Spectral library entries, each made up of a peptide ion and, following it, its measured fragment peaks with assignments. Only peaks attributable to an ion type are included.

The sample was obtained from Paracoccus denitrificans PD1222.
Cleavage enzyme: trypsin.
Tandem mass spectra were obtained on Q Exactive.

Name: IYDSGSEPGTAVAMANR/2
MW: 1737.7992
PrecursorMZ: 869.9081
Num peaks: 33
136.0761 18 immonium Y
173.0930 1 TA internal
175.1196 7 y1
199.0709 1 SE-H2O internal
203.0659 1 DS internal
217.0823 2 SE internal
249.1603 18 a2
277.1549 9 b2
279.0988 2 YD internal
289.1629 2 y2
327.1662 2 PGTA internal
347.1193 2 DSGS internal
360.1993 3 y3
366.1294 2 YDS internal
392.1825 7 b3
491.2398 5 y4
494.2576 2 y10^2+
562.2786 15 y5
605.2584 2 b6-H2O
661.3461 7 y6
724.3173 2 a7
732.3812 6 y7
734.3027 2 b7-H2O
752.3123 2 b7
833.4362 2 y8
890.4583 6 y9
970.4742 2 y10-NH3
987.5054 100 y10
1116.5559 10 y11
1203.5697 8 y12
1260.5973 8 y13
1347.6411 7 y14
1462.6664 14 y15
Match confidence: 0.99

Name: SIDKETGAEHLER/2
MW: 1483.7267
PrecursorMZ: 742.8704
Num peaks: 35
173.1288 86 a2
175.1195 30 y1
201.1238 27 b2
244.1295 58 DK internal
304.1608 12 y2
316.1519 13 b3
355.1620 7 DKE-H2O internal
373.1729 10 DKE internal
417.2474 14 y3
444.2442 8 b4
474.2172 3 DKET internal
545.2924 3 a5
554.3038 24 y4
555.2768 18 b5-H2O
573.2877 32 b5
576.7866 2 y10-NH3^2+
585.2990 28 y10^2+
633.8079 6 y11-H2O^2+
642.8141 26 y11^2+
656.3223 3 b6-H2O
674.3328 8 b6
683.3494 16 y5
731.3528 2 b7
733.8706 11 prec-H2O^2+
734.3643 11 prec-NH3^2+
754.3808 9 y6
811.4056 55 y7
894.4480 2 y8-H2O
895.4244 3 y8-NH3
912.4536 100 y8
931.4329 2 b9
1023.4890 12 y9-H2O
1041.4945 75 y9
1169.5879 11 y10
1284.6259 25 y11
Match confidence: 0.99